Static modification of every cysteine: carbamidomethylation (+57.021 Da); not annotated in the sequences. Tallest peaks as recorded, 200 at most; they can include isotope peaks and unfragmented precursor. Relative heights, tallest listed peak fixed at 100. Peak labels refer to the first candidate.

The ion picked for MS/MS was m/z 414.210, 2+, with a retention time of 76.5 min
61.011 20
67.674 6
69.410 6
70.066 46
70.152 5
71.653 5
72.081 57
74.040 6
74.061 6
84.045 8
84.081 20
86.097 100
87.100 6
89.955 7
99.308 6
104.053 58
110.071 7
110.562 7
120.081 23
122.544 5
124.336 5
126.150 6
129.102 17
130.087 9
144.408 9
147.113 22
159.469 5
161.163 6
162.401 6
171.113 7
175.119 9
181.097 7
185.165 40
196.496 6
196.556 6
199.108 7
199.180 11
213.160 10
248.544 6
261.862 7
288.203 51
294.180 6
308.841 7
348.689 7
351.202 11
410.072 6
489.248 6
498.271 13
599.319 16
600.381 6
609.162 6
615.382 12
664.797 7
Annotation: imm P (70.066), imm T (74.061), imm K-NH3 (84.081), imm M (104.053), imm F (120.081), y1-H2O+ (129.102), y1-NH3+ (130.087), y1+ (147.113), y2+ (294.180), y6++ (348.689), y3+ (351.202), y4+ (498.271), y5+ (599.319)
Rank 1: MPTFGFK (confidence 99%)
PTMs: none | Backbone bonds with an ion: 6 of 6 | Source protein: AHNAK nucleoprotein (AHNAK, A0A671VWS5) | Stretches of unproven order: none

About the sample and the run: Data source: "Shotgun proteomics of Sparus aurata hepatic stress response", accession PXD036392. The biological source of the sample is Sparus aurata. Experimental condition: material: liver; trial: overcrowding; time: 54 days. The protease used was trypsin. Instrument of acquisition: Q Exactive.